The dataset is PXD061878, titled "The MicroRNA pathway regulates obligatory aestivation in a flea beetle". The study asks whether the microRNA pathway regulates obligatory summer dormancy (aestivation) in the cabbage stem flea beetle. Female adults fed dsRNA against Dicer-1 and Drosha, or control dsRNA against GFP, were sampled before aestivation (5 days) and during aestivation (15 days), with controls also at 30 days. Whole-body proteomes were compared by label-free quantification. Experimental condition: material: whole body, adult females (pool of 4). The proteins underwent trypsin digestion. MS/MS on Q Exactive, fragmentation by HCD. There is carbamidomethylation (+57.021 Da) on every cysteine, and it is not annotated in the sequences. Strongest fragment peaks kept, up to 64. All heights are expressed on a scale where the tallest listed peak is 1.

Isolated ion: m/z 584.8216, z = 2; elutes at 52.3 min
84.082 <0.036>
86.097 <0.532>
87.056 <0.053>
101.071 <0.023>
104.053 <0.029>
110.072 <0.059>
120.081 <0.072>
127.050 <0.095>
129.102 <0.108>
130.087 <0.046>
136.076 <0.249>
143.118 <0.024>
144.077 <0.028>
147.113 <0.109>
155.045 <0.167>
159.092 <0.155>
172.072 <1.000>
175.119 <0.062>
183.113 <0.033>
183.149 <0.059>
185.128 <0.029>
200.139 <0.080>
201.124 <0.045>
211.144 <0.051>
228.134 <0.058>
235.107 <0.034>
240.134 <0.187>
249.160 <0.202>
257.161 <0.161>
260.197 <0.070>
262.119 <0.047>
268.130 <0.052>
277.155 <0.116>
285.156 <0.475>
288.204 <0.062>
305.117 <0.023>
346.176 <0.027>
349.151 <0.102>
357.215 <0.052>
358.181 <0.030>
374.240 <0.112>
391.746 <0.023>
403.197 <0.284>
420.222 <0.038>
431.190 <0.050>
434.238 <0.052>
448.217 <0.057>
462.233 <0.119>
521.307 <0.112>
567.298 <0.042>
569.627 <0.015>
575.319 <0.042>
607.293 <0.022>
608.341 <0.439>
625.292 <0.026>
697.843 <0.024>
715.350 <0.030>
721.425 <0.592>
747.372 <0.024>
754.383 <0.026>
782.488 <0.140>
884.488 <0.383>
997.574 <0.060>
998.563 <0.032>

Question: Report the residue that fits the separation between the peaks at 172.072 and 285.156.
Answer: The match is leucine or isoleucine (L/I): gap 113.084, residue mass 113.084.

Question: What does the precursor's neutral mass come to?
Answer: It comes to 1167.629 Da, via (m/z − 1.00728) × 2.

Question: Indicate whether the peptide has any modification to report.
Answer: No, nothing to report.

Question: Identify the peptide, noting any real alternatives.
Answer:
  GNLYISFNIK: 99%

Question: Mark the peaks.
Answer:
| m/z | ion |
|---|---|
| 84.082 | immonium K-NH3 |
| 86.097 | immonium L/I |
| 87.056 | immonium N |
| 120.081 | immonium F |
| 129.102 | y1-H2O+ |
| 130.087 | y1-NH3+ |
| 136.076 | immonium Y |
| 144.077 | a2+ |
| 147.113 | y1+ |
| 155.045 | b2-NH3+ |
| 172.072 | b2+ |
| 183.113 | internal-IS-H2O |
| 200.139 | internal-NL-CO |
| 201.124 | internal-IS |
| 228.134 | internal-NL |
| 235.107 | internal-SF |
| 249.160 | internal-LY-CO |
| 257.161 | a3+ |
| 260.197 | y2+ |
| 262.119 | internal-FN |
| 268.130 | b3-NH3+ |
| 277.155 | internal-LY |
| 285.156 | b3+ |
| 349.151 | internal-SFN |
| 357.215 | y3-NH3+ |
| 374.240 | y3+ |
| 420.222 | a4+ |
| 431.190 | b4-NH3+ |
| 434.238 | y7-NH3++ |
| 448.217 | b4+ |
| 462.233 | internal-ISFN |
| 521.307 | y4+ |
| 608.341 | y5+ |
| 721.425 | y6+ |
| 884.488 | y7+ |
| 997.574 | y8+ |

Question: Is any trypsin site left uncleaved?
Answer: None.